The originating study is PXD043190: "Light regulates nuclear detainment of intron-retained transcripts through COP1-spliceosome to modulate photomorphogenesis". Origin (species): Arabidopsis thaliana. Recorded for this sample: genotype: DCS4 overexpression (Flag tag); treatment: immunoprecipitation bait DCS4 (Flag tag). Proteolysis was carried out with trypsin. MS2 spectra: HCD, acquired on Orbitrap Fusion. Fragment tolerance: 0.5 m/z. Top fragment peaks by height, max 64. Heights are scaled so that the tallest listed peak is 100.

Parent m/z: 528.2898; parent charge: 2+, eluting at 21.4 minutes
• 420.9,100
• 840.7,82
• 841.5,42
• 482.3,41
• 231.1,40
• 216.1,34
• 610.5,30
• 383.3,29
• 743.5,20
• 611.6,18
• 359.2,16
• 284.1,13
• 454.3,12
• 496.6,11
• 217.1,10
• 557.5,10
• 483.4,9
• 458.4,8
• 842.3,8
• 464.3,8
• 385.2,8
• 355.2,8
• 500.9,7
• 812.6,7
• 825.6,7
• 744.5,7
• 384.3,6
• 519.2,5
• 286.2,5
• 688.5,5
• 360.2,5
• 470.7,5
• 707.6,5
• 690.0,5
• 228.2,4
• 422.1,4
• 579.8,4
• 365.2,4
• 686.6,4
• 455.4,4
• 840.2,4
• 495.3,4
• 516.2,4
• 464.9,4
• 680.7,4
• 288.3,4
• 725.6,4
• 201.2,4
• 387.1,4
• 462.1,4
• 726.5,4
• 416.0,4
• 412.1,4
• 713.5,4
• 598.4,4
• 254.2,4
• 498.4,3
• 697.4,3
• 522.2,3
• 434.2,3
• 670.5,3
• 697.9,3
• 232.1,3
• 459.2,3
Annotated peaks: 231.1 is y2 | 359.2 is y3 | 458.4 is y4 | 557.5 is y5 | 686.6 is y6 | 743.5 is y7 | 840.7 is y8 | 420.9 is y8^2+ | 216.1 is b2 | 598.4 is b6 | 697.4 is b7 | 825.6 is b8 | 725.6 is y7-H2O | 482.3 is b5-NH3 | 360.2 is y3 isotope | 459.2 is y4 isotope | 483.4 is b5-NH3 isotope | 744.5 is y7 isotope | 841.5 is y8 isotope
Leading candidate: SKPGEVVKPD, 99%
PTMs: none | Matched intensity: 59% | Cleavages seen: 7 of 9 | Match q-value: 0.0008 | Protein match: Chaperone protein dnaJ 2 (ATJ2, P42825) | Organism: Arabidopsis thaliana | Neutral mass: 1054.565 Da | Residues the ladder does not order: S1-K2, P9-D10